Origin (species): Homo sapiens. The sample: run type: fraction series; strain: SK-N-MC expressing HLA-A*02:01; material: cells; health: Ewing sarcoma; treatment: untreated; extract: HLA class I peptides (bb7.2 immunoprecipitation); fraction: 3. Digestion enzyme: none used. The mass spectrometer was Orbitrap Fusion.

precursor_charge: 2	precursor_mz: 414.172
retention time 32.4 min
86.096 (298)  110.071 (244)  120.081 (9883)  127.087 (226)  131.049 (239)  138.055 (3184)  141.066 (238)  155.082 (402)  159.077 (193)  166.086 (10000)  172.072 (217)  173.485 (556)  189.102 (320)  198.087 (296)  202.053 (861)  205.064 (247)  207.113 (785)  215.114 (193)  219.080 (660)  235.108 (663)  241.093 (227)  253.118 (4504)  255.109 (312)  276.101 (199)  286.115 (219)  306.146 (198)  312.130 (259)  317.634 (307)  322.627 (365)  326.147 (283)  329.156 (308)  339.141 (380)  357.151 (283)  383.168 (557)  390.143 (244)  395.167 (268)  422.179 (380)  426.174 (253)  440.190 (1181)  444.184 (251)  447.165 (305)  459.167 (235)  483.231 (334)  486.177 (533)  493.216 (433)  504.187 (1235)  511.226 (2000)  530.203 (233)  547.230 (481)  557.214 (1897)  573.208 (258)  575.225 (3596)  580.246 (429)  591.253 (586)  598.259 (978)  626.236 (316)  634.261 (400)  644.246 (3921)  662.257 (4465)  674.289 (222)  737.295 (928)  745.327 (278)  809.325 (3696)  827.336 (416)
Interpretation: AM[Oxidation]GGGGGASF [99%]
Intensity explained: 73%
Backbone bonds with an ion: 7 of 9
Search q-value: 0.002
Protein's organism: Homo sapiens
Order not fixed by the main ion series: A1-M2
Ions assigned:
86.096 (298)[unknown]  110.071 (244)[unknown]  120.081 (9883)[Imm-F]  127.087 (226)[unknown]  131.049 (239)[unknown]  138.055 (3184)[unknown]  141.066 (238)[internal-AS-H2O]  155.082 (402)[b2-CH4SO]  159.077 (193)[internal-AS]  166.086 (10000)[y1]  172.072 (217)[internal-GGG]  173.485 (556)[unknown]  189.102 (320)[unknown]  198.087 (296)[unknown]  202.053 (861)[unknown]  205.064 (247)[internal-M[Oxidation]G]  207.113 (785)[unknown]  215.114 (193)[unknown]  219.080 (660)[b2]  235.108 (663)[y2-H2O]  241.093 (227)[unknown]  253.118 (4504)[y2]  255.109 (312)[unknown]  276.101 (199)[b3]  286.115 (219)[unknown]  306.146 (198)[y3-H2O]  312.130 (259)[unknown]  317.634 (307)[unknown]  322.627 (365)[unknown]  326.147 (283)[b5-CH4SO]  329.156 (308)[unknown]  339.141 (380)[unknown]  357.151 (283)[unknown]  383.168 (557)[b6-CH4SO]  390.143 (244)[b5]  395.167 (268)[unknown]  422.179 (380)[unknown]  426.174 (253)[unknown]  440.190 (1181)[b7-CH4SO]  444.184 (251)[unknown]  447.165 (305)[b6]  459.167 (235)[unknown]  483.231 (334)[unknown]  486.177 (533)[b7-H2O]  493.216 (433)[unknown]  504.187 (1235)[b7]  511.226 (2000)[b8-CH4SO]  530.203 (233)[unknown]  547.230 (481)[a8]  557.214 (1897)[b8-H2O]  573.208 (258)[unknown]  575.225 (3596)[b8]  580.246 (429)[unknown]  591.253 (586)[y8-H2O]  598.259 (978)[b9-CH4SO]  626.236 (316)[unknown]  634.261 (400)[a9]  644.246 (3921)[b9-H2O]  662.257 (4465)[b9]  674.289 (222)[unknown]  737.295 (928)[unknown]  745.327 (278)[unknown]  809.325 (3696)[unknown]  827.336 (416)[parent]